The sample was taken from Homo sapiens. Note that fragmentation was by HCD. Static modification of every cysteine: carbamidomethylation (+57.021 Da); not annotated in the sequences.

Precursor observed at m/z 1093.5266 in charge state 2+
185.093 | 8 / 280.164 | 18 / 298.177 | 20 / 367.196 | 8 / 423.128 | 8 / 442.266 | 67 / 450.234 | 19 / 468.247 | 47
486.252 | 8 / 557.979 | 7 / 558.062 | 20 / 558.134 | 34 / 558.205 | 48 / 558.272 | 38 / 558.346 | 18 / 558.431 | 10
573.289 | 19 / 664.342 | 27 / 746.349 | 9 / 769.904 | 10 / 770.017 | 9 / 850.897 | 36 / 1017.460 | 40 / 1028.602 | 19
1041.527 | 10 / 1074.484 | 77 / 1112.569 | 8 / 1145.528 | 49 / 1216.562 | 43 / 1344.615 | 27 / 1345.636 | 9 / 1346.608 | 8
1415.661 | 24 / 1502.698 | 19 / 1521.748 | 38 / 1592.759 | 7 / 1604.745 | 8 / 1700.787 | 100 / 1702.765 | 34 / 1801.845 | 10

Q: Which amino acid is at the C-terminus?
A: That is lysine (K).

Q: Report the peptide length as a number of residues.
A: Residues: 23.

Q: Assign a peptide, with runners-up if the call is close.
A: SPLSTPTSAQAAGPSSGSCPPTK, probability 99%

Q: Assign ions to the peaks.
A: 185.093: b2 | 280.164: b3-H2O | 298.177: b3 | 367.196: b4-H2O | 442.266: y4 | 468.247: b5-H2O | 486.252: b5 | 746.349: y7 | 850.897: y18++ | 1017.460: y10 | 1041.527: b11 | 1074.484: y11 | 1112.569: b12 | 1145.528: y12 | 1216.562: y13 | 1344.615: y14 | 1415.661: y15 | 1502.698: y16 | 1700.787: y18 | 1801.845: y19

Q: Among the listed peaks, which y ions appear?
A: y4, y7, y10, y11, y12, y13, y14, y15, y16, y18 and y19.

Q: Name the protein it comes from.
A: CD320 antigen (CD320, Q9NPF0), residues 36 to 58.

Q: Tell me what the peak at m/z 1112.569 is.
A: m/z 1112.569 = b12; the first 12 residues (SPLSTPTSAQAA), charge 1+.